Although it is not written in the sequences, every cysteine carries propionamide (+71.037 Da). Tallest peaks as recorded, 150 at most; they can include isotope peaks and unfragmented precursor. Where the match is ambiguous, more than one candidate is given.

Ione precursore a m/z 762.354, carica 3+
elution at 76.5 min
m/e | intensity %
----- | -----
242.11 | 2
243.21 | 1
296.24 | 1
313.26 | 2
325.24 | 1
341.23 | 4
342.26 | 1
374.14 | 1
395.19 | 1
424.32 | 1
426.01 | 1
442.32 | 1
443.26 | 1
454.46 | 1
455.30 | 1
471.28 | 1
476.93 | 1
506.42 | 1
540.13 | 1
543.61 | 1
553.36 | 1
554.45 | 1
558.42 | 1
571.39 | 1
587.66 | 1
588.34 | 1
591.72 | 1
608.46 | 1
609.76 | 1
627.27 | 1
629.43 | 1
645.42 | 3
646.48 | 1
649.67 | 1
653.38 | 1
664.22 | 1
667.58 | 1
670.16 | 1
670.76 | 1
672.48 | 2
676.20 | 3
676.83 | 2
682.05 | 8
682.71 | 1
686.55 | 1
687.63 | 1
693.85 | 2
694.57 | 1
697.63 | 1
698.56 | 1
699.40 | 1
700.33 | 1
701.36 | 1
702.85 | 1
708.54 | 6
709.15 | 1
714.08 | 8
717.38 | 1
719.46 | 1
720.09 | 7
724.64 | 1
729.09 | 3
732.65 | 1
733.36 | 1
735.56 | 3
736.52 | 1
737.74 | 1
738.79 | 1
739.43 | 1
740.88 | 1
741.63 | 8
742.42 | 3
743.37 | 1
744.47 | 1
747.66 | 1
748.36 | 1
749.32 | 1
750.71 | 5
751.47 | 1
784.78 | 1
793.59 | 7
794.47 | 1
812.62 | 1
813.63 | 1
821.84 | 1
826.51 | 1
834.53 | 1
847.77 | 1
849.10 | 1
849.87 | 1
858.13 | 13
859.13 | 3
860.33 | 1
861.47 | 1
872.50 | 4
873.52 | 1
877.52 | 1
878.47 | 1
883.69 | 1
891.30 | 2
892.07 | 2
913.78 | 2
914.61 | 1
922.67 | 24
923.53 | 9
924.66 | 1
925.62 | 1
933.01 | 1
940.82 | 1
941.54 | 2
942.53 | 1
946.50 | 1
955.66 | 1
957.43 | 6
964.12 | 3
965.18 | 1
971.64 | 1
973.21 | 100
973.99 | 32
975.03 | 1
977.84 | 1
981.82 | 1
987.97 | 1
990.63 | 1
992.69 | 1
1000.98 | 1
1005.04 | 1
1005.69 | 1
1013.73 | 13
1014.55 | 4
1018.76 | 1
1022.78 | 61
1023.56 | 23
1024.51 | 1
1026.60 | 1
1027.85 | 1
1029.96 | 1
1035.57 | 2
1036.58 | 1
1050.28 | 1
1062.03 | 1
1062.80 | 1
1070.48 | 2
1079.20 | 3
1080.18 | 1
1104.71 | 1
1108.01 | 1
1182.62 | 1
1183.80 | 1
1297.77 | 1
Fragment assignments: 729.09 y11 2+, 793.59 y12 2+ +E, 858.13 y13 2+ +E, 922.67 y14 2+ +E, 973.21 y15 2+ +T, 1022.78 y16 2+ +V, 1079.20 y17 2+ +I, 242.11 b3 +AGI, 341.23 b4 +V, 964.12 y15-H2O 2+, 1013.73 y16-H2O 2+, 313.26 a4, 714.08 y17-H2O 3+ or y17-NH3 3+
Match: AGIVTEEELQEYMDHFVM(ox)K
Confidence: medium, 70%
Competing matches: AGIVTEEELQEYM(ox)DHFVMK [very low, 25%]
Same sequence; the site is what is uncertain.
Protein's organism: Clostridioides difficile
Precursor neutral mass: 2284.040 Da

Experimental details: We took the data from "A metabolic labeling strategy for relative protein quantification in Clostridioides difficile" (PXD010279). This one is from Clostridioides difficile 630. Peptides were generated by digestion with trypsin. Fragmentation was carried out by CID, with LTQ Orbitrap Velos as the instrument. Fragments were measured at unit resolution, so match them within 0.5 m/z.